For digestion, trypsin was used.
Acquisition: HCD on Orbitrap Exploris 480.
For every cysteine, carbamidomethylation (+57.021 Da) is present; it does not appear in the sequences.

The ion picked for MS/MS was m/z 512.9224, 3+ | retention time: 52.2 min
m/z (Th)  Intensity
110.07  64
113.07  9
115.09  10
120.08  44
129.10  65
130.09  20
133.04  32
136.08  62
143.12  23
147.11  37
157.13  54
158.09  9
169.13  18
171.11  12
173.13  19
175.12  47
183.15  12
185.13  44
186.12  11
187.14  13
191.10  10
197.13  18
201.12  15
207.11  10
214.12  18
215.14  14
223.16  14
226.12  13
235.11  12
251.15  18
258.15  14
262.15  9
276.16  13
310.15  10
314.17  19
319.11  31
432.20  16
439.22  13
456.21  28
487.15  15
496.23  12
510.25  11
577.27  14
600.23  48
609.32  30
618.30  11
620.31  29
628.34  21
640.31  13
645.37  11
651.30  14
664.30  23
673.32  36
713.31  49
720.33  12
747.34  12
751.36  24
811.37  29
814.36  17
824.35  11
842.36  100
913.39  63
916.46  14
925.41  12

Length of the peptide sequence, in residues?
Its length is 13 residues.

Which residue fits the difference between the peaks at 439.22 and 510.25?
The gap comes to 71.03. The residue that fits is alanine (A), residue mass 71.04.

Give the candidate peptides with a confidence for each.
ATHPVNMIYAYEK
How sure: secure

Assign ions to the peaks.
- H immonium, 110.07
- y1-H2O, 129.10
- y1-NH3, 130.09
- Y immonium, 136.08
- y1, 147.11
- y2-H2O, 258.15
- y2, 276.16
- b3, 310.15
- y3, 439.22
- y4, 510.25
- b6, 620.31
- y5, 673.32
- b7, 751.36

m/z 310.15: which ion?
The peak at m/z 310.15 is assigned to b3, which represents the first 3 residues (ATH), charge 1+.

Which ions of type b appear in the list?
b3, b6 and b7.

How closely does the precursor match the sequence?
The calculated m/z equals 512.9220; accordingly, the error equals +0.7 ppm.

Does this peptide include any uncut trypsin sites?
The peptide contains none.